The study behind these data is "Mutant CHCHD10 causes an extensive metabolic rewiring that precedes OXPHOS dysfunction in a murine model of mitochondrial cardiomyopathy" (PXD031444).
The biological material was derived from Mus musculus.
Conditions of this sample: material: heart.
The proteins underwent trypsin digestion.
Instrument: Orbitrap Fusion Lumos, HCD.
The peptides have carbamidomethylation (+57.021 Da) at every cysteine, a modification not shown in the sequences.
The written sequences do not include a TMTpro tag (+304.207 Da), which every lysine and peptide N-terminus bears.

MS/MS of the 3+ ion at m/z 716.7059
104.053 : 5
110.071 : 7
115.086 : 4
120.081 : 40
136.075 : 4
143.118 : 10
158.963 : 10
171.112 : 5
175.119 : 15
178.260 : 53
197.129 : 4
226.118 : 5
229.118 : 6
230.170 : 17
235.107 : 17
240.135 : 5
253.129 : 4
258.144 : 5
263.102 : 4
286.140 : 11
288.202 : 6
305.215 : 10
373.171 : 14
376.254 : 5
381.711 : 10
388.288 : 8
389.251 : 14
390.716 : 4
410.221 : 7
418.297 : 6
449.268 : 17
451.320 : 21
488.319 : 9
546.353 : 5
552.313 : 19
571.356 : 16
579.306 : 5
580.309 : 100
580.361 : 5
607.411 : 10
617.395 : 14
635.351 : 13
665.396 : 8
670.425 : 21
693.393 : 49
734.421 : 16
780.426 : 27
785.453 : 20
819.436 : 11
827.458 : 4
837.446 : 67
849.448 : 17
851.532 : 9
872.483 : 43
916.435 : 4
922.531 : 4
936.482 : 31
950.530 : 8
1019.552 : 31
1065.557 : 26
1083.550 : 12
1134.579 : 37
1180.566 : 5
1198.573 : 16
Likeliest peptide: SGMISGLDFSDVM[Oxidation]VTIR
Chance of being right: 99%
Modifications: oxidation on M13; Mass error: +1.5 ppm; Share of listed intensity explained: 78%; Cleavages seen: 15 of 16; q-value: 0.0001; From protein: Electrogenic aspartate/glutamate antiporter SLC25A12, mitochondrial (Slc25a12, Q8BH59); Protein's organism: Mus musculus; Precursor neutral mass: 2147.096 Da; Order not fixed by the main ion series: S1-G2
Peak assignments: b3 580.309, b6 837.446, b4 693.393, y8-CH4SO 872.483, imm(F) 120.081, y10-CH4SO 1134.579, y9-CH4SO 1019.552, y8 936.482, b5 780.426, b8 1065.557, y6-CH4SO 670.425, y7-CH4SO 785.453, a3 552.313, y7 849.448, b2 449.268, int(FS) 235.107, y5-CH4SO 571.356, y10 1198.573, y6 734.421, y1 175.119, y3 389.251, int(SGLD) 373.171, y5 635.351, y9 1083.550, int(GLD) 286.140, b6-H2O 819.436, int(GL-CO) 143.118, tag ion 305.215, y4 488.319, a4 665.396, b7 950.530, y2 288.202, int(LD) 229.118, int(ISG) 258.144, int(GL) 171.112, int(ISG-H2O) 240.135, y10-H2O 1180.566, imm(M) 104.053, int(DF) 263.102, a7 922.531